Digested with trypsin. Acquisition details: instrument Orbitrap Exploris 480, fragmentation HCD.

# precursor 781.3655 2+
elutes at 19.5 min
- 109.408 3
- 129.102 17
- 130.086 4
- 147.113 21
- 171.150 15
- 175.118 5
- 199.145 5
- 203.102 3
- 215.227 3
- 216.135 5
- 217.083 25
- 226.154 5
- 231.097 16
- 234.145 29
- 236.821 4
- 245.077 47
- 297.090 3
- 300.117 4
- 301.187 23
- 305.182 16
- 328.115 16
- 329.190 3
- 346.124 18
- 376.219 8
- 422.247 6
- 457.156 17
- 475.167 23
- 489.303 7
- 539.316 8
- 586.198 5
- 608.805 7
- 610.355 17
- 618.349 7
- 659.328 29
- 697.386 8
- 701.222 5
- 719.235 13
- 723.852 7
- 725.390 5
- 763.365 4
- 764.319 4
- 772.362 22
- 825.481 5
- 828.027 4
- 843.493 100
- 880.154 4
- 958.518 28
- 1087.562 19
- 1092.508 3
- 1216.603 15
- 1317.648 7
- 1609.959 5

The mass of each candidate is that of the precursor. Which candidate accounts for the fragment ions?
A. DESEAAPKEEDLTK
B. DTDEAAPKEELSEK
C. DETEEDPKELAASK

Selected: C, DETEEDPKELAASK.

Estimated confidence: 0.99
Peak assignments: 843.49 (y8+); 245.08 (b2+); 659.33 (y12++); 234.15 (y2+); 958.52 (y9+); 217.08 (a2+); 475.17 (b4+); 772.36 (parent-H2O++); 147.11 (y1+); 1087.56 (y10+); 346.12 (b3+); 457.16 (b4-H2O+); 129.10 (y1-H2O+); 610.36 (int. PKELAA); 328.12 (b3-H2O+); 231.10 (int. ET); 305.18 (y3+); 1216.60 (y11+); 719.24 (b6+); 539.32 (int. PKELA); 376.22 (y4+); 1317.65 (y12+); 608.81 (y11++); 618.35 (y6+); 489.30 (y5+); 723.85 (y13++); 422.25 (y8++); 701.22 (b6-H2O+); 825.48 (y8-H2O+); 216.14 (y2-H2O+); 586.20 (b5-H2O+); 226.15 (int. PK); 130.09 (y1-NH3+); 203.10 (int. ET-CO)